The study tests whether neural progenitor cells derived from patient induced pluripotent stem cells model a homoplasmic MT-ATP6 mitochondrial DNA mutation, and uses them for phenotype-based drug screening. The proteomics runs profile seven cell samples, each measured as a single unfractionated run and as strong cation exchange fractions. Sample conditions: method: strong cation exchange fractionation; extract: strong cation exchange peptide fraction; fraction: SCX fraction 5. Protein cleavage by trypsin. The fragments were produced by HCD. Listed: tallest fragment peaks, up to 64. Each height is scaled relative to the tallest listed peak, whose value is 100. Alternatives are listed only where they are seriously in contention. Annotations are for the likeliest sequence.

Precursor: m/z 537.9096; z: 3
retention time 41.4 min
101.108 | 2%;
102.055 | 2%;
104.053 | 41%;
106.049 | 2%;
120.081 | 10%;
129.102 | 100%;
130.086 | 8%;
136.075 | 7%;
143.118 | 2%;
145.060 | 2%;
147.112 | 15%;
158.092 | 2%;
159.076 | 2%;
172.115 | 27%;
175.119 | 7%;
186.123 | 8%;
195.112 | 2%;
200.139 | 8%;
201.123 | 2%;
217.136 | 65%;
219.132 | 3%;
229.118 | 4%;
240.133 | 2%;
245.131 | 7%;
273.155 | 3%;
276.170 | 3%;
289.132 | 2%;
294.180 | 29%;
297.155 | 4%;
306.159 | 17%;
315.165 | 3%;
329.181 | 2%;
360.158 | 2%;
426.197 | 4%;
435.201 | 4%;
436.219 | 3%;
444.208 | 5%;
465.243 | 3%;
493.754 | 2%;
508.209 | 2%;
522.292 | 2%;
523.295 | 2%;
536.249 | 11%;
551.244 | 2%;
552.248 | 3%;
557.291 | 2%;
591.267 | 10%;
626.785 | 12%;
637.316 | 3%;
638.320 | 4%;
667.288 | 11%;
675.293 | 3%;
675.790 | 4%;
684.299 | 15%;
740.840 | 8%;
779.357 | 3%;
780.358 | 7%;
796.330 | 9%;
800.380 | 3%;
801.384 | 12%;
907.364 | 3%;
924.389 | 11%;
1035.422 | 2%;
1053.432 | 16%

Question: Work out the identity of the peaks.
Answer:
217.136	a2
104.053	M immonium
306.159	y2
1053.432	y8
684.299	y11²⁺
626.785	y10²⁺
536.249	y4
924.389	y7
667.288	y5
591.267	y9²⁺
796.330	y6
740.840	y12²⁺
200.139	internal AK
175.119	y1
245.131	b2
444.208	internal DAKE
229.118	internal LD
675.790	y11-NH3²⁺
435.201	y3
315.165	internal DAK
907.364	y7-NH3
675.293	y11-H2O²⁺
102.055	E immonium
1035.422	y8-H2O
201.123	internal LD-CO
360.158	b3
158.092	y1-NH3
101.108	K immonium
329.181	internal AKE
289.132	y2-NH3

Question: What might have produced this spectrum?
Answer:
- MLDAKEQEMTEMR	very high
Looks chimeric with: SGKYDLDFK (2+), giving b2 145.060, y1 147.112, b3 273.155, y2 294.180, b4 436.219, y4 522.292, b5 551.244, y5 637.316, b7 779.357, y6 800.380